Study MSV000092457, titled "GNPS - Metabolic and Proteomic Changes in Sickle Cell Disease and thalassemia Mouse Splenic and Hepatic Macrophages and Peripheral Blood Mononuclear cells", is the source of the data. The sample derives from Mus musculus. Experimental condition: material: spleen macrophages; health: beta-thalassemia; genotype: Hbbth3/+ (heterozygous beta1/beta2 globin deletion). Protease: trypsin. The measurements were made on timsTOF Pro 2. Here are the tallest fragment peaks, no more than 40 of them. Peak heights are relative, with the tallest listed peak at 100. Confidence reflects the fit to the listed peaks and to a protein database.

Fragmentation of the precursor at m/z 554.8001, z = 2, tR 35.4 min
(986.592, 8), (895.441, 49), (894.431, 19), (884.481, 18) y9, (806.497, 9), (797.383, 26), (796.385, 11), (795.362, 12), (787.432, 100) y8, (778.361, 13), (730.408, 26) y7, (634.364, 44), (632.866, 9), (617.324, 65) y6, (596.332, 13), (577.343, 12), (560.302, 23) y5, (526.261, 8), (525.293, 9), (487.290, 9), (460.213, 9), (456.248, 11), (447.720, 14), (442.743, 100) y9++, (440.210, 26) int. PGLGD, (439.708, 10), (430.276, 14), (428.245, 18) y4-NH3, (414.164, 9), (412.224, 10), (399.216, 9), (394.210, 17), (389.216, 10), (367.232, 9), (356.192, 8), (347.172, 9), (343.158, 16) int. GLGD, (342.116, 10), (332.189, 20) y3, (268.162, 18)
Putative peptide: (pyro)-QIPGLGDIANK
Probability: 0.99
Alternative assignments: none found
Modified residues: cyclisation to pyroglutamate on the N-terminus; Elemental formula: C49H81N13O16; Monoisotopic mass: 1107.5924 Da; Precursor error: -6.1 ppm; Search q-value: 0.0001; Order taken from the database: Q1-I2, D7-I8, A9-K11